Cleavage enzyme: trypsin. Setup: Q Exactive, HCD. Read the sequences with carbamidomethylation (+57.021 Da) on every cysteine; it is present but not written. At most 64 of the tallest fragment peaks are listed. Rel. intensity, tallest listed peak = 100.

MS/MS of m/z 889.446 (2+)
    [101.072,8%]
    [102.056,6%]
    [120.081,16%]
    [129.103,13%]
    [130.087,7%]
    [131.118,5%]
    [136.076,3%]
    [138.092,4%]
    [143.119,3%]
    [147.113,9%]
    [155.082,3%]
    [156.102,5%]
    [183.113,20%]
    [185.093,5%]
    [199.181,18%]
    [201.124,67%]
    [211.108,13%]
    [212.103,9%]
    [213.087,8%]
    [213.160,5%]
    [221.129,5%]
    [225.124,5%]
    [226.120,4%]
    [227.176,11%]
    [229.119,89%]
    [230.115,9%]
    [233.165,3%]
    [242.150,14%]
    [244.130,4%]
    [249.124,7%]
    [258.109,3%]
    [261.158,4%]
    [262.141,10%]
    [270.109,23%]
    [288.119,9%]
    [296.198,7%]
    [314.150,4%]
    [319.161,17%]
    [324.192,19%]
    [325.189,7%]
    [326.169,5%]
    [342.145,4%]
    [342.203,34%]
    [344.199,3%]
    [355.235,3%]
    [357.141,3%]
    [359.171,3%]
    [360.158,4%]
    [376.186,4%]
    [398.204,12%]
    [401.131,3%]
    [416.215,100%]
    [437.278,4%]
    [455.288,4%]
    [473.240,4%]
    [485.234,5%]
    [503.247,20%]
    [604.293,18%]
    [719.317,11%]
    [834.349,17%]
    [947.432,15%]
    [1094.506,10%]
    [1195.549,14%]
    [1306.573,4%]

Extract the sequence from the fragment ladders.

Precursor neutral mass is 1776.877 Da (m/z 889.446, charge state 2+).

Start at 19.018 (water plus a proton) and follow the y series from the C-terminus:
y1 147.113: +128.095 = K
y2 262.141: +115.028 = D
y3 319.161: +57.020 = G
y4 416.215: +97.054 = P
y5 503.247: +87.032 = S
y6 604.293: +101.046 = T
y7 719.317: +115.024 = D
y8 834.349: +115.032 = D
y9 947.432: +113.083 = L/I
y10 1094.506: +147.074 = F
y11 1195.549: +101.043 = T
Going from the last y ion to the whole peptide (MH+): 582.34 = a stretch that the mass alone does not identify

The b-ion series, read from the N-terminus, with a start of 1.007 (one proton):
b2 229.119: +228.112 = a gap that fits D + L/I, or E + V, or M + P (order open)
b3 342.203: +113.084 = L/I
b4 455.288: +113.085 = L/I

Given the precursor mass, the b ion at 455.288 and the y ion at 1195.549 break bonds that are 128.06 apart: Q

From these steps alone: [gap 228.112]LLQTFLDDTSPGDK. Any L could be I.

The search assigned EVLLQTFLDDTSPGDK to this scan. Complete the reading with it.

EV weighs 228.111, for the gap of 228.112.
Its calculated mass is 1776.878 Da, and the precursor gives 1776.877.

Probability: 99%
Labelled peaks: 147.113 y1 | 262.141 y2 | 319.161 y3 | 416.215 y4 | 503.247 y5 | 604.293 y6 | 719.317 y7 | 834.349 y8 | 947.432 y9 | 1094.506 y10 | 1195.549 y11 | 229.119 b2 | 342.203 b3 | 455.288 b4 | 129.103 y1-H2O | 130.087 y1-NH3 | 244.130 y2-H2O | 398.204 y4-H2O | 485.234 y5-H2O | 1306.573 y12-NH3 | 211.108 b2-H2O | 324.192 b3-H2O | 437.278 b4-H2O | 102.056 a1 | 201.124 a2 | 155.082 internal PG | 185.093 internal SP | 199.181 internal LL-CO | 212.103 internal QT-H2O | 213.160 internal VL | 221.129 internal TF-CO | 227.176 internal LL | 230.115 internal QT | 233.165 internal FL-CO | 242.150 internal LQ | 249.124 internal TF | 261.158 internal FL | 270.109 internal PGD | 355.235 internal LLQ | 357.141 internal SPGD | 376.186 internal FLD | 101.072 imm. Q | 120.081 imm. F